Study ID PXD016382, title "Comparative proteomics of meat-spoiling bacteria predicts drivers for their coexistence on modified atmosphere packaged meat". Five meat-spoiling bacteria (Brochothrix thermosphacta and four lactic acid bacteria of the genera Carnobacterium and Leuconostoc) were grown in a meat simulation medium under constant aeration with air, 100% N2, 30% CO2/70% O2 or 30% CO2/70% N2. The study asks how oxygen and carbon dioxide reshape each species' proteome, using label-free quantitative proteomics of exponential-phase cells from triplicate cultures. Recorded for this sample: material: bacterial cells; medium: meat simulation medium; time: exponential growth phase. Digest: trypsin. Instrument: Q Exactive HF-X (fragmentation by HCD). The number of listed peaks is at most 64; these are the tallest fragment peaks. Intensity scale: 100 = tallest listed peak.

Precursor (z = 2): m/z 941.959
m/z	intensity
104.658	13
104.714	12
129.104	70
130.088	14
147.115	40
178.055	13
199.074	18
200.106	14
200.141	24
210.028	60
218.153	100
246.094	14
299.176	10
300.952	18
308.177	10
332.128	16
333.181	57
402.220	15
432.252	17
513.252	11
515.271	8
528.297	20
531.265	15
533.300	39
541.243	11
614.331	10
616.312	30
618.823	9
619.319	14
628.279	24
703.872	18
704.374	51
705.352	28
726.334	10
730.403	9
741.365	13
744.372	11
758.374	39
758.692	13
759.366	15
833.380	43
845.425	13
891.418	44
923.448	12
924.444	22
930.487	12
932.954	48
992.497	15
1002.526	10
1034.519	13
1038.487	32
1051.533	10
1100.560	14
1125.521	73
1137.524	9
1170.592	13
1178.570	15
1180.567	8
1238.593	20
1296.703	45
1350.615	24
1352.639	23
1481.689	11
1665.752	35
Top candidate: KAW(+15.99)ENLSFGEGDTVDAK
Probability: 85%
Formula: C82H123N21O30; Calculated mass: 1881.8745 Da; Intensity explained: 59%; Backbone bonds with an ion: 13 of 16; From protein: 30S ribosomal protein S1 (rpsA, A0AB35G0T7)
Marked peaks:
| m/z | ion |
|---|---|
| 129.104 | y1-H2O+ |
| 130.088 | y1-NH3+ |
| 147.115 | y1+ |
| 200.141 | b2+ |
| 218.153 | y2+ |
| 332.128 | internal W(+15.99)E |
| 333.181 | y3+ |
| 402.220 | b3+ |
| 432.252 | y4+ |
| 513.252 | b4-H2O+ |
| 531.265 | b4+ |
| 533.300 | y5+ |
| 628.279 | b5-NH3+ |
| 705.352 | y7+ |
| 726.334 | b13++ |
| 741.365 | b6-NH3+ |
| 833.380 | b15++ |
| 845.425 | b7+ |
| 891.418 | y9+ |
| 932.954 | precursor-H2O++ |
| 992.497 | b8+ |
| 1038.487 | y10+ |
| 1125.521 | y11+ |
| 1178.570 | b10+ |
| 1238.593 | y12+ |
| 1350.615 | b12+ |
| 1352.639 | y13+ |
| 1481.689 | y14+ |
| 1665.752 | b15+ |